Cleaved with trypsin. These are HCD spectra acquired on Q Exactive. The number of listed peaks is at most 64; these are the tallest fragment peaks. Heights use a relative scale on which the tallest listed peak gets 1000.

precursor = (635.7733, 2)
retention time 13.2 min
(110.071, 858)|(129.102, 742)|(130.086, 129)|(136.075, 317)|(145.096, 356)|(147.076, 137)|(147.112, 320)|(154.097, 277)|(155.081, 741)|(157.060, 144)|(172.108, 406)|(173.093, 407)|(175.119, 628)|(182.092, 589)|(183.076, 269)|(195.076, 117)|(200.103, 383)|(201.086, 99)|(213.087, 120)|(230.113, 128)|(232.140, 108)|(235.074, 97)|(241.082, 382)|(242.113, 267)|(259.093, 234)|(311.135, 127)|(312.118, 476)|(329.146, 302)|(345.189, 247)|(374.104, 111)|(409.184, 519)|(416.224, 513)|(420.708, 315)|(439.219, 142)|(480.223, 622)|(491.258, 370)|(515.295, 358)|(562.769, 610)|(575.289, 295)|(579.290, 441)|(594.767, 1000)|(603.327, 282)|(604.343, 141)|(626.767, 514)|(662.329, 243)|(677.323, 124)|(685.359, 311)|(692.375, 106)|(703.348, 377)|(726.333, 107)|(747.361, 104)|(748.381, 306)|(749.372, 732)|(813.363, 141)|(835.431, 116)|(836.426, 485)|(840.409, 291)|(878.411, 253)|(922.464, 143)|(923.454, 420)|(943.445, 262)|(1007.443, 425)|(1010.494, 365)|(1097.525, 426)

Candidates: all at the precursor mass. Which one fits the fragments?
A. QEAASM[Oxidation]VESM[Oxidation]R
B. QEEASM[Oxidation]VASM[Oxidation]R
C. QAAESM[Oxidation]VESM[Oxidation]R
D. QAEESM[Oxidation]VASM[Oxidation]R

Candidate D. Matched b and y ions: 3 for A, 6 for B, 3 for C and 8 for D.

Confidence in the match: firm
Assigned peaks:
| m/z | ion |
|---|---|
| 172.108 | a2 |
| 175.119 | y1 |
| 182.092 | b2-H2O |
| 183.076 | b2-NH3 |
| 200.103 | b2 |
| 311.135 | b3-H2O |
| 312.118 | b3-NH3 |
| 329.146 | b3 |
| 345.189 | y3-CH4SO |
| 409.184 | y3 |
| 416.224 | y4-CH4SO |
| 480.223 | y4 |
| 515.295 | y5-CH4SO |
| 579.290 | y5 |
| 626.767 | p-H2O 2+ |
| 662.329 | y6-CH4SO |
| 726.333 | y6 |
| 813.363 | y7 |
| 1007.443 | y9-CH4SO |
Looks chimeric with: ATSSSSGSLSATGR [z=2] - b2 173.093, y2 232.140, y5 491.258, y6 604.343, y9 835.431, y10 922.464